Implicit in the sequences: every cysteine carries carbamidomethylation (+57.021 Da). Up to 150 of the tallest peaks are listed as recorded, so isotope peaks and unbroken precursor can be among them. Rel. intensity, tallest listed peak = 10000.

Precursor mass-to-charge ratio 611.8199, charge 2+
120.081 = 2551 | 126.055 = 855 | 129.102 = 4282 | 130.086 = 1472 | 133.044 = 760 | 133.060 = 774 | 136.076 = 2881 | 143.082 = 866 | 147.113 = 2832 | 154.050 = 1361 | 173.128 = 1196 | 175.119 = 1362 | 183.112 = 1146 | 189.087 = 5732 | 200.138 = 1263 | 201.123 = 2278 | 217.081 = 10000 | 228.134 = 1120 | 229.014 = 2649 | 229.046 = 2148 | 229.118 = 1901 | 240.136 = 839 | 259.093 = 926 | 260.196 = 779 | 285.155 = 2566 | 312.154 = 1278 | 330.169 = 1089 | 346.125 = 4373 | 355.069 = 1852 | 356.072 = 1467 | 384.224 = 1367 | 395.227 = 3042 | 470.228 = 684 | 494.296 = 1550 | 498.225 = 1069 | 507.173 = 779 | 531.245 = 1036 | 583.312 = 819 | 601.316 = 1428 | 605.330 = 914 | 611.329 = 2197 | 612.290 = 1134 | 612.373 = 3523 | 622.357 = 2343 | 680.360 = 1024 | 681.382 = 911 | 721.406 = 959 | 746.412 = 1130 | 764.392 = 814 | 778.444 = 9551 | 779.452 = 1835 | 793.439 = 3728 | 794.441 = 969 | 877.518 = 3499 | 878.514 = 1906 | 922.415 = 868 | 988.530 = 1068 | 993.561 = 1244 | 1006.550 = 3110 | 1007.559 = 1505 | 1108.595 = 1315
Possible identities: {"SEEVGVQVFTK": "99%"}
Mods: none
Calculated monoisotopic mass: 1221.6241 Da
Explained intensity: 60%
Cleavages seen: 7 of 10
From protein: Transforming growth factor-beta receptor-associated protein 1 (TGFBRAP1, Q8WUH2)
Taxon: Homo sapiens
Measured neutral mass: 1221.625 Da
Residues whose order the peaks leave open: S1-E2, G5-V6, F9-T10
Identified fragments:
147.113	y1
395.227	y3
494.296	y4
622.357	y5
778.444	y7
877.518	y8
1006.550	y9
217.081	b2
346.125	b3
129.102	y1-H2O
130.086	y1-NH3
605.330	y5-NH3
988.530	y9-H2O
189.087	a2
200.138	internal VQ-CO
201.123	internal EV-CO
228.134	internal VQ
229.118	internal EV
259.093	internal EE
285.155	internal GVQ
384.224	internal VGVQ
120.081	immonium F
779.452	y7 13C
878.514	y8 13C
1007.559	y9 13C

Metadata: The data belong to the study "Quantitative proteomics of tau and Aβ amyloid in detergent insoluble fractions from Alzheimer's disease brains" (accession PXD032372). Source species: Homo sapiens. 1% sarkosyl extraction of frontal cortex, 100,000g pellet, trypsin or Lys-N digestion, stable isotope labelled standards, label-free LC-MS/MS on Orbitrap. Sample conditions: material: frontal cortex; clinical group: Alzheimer's disease. Digestion: trypsin. Fragmentation by HCD; spectra measured on Orbitrap Eclipse.